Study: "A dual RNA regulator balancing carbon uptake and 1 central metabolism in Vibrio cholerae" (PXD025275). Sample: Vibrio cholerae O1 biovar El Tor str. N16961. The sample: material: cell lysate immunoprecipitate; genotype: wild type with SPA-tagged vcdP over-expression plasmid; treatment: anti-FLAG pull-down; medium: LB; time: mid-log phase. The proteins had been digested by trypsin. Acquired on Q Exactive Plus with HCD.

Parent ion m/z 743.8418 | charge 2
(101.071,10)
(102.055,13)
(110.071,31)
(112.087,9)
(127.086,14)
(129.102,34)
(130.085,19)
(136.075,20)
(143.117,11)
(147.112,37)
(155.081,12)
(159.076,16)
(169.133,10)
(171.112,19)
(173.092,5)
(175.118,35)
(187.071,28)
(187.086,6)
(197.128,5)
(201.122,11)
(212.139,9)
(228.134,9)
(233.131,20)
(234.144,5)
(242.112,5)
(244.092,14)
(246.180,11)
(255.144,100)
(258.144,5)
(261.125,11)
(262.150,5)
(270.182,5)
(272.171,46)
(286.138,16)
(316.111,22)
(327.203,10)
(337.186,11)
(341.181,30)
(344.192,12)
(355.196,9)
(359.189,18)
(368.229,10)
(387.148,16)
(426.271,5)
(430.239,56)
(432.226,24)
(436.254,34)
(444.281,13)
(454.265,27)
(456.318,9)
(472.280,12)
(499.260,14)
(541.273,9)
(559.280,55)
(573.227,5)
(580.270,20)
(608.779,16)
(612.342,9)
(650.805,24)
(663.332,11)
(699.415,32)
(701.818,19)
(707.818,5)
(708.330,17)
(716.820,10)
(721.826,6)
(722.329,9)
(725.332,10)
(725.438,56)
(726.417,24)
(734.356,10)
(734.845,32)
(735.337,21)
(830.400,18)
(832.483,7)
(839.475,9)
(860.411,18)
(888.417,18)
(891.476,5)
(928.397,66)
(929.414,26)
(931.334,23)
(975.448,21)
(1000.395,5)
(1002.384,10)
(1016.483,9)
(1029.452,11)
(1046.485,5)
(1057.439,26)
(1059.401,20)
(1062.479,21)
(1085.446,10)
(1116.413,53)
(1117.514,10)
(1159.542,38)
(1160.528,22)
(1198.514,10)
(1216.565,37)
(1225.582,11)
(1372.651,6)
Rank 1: GEVVASTFDEPASR and a sodium ion in place of a proton (+21.982 Da), position not fixed by the fragments
Est. probability: 0.40
Alternatives: none of these (confidence 0.60)
Identified fragments: 102.055 = immonium E; 112.087 = immonium R-NH3; 159.076 = a2+; 175.118 = y1+; 187.071 = b2+; 258.144 = a3+; 262.150 = y2+; 270.182 = internal VVA; 286.138 = b3+; 359.189 = internal VAST; 430.239 = y4+; 541.273 = y5-H2O+; 559.280 = y5+; 650.805 = y12++; 928.397 = b9+; 1057.439 = b10+; 1085.446 = y10-NH3+